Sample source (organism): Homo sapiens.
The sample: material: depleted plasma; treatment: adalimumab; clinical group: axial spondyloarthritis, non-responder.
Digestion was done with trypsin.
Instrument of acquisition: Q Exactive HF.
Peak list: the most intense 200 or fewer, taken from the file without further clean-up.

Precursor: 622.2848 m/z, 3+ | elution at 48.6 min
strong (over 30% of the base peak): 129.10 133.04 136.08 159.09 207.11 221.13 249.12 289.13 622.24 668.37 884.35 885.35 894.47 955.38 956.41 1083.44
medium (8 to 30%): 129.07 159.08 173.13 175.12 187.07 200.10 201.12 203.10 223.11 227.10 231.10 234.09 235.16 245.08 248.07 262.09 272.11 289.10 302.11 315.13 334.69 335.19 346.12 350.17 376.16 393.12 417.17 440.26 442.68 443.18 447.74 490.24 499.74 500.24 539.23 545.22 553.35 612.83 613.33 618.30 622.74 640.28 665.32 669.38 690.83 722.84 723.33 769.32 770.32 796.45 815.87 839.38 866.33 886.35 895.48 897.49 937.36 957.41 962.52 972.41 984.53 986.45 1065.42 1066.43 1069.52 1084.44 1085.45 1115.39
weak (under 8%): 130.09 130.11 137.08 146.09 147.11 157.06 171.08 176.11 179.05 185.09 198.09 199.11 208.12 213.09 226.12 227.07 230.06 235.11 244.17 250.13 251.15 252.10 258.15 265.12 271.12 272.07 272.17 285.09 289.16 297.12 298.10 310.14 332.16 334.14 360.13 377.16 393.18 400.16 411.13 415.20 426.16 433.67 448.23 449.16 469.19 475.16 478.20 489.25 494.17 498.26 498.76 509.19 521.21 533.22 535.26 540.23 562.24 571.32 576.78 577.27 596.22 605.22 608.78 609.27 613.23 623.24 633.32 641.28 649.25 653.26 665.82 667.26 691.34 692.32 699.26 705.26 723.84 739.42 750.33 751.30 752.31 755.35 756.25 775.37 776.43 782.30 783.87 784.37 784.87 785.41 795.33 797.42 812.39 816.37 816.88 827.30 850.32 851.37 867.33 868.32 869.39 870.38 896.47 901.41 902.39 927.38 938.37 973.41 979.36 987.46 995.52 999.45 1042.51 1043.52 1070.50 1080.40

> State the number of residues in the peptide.
The peptide is 15 residues long.

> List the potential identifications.
- AYWDIM[+15.9949]ISNHQNSNR (confidence 0.99)

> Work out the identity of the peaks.
imm. Y at 136.08, imm. Y iso1 at 137.08, imm. W at 159.09, y1 at 175.12, a2 at 207.11, a2 iso1 at 208.12, b2 at 235.11, y2 at 289.16, y4 at 490.24, y9^2+ at 535.26, y10-CH4SO^2+ at 576.78, y10^2+ at 608.78, y5 at 618.30, y11-CH4SO^2+ at 633.32, y11^2+ at 665.32, y11^2+ iso1 at 665.82, y12-CH4SO^2+ at 690.83, y12-CH4SO^2+ iso1 at 691.34, y12^2+ at 722.84, y12^2+ iso1 at 723.33, y12^2+ iso2 at 723.84, y6 at 755.35, y13-CH4SO^2+ at 783.87, y13-CH4SO^2+ iso1 at 784.37, y13^2+ at 815.87, y13^2+ iso1 at 816.37, y13^2+ iso2 at 816.88, y7 at 869.39, y9 at 1069.52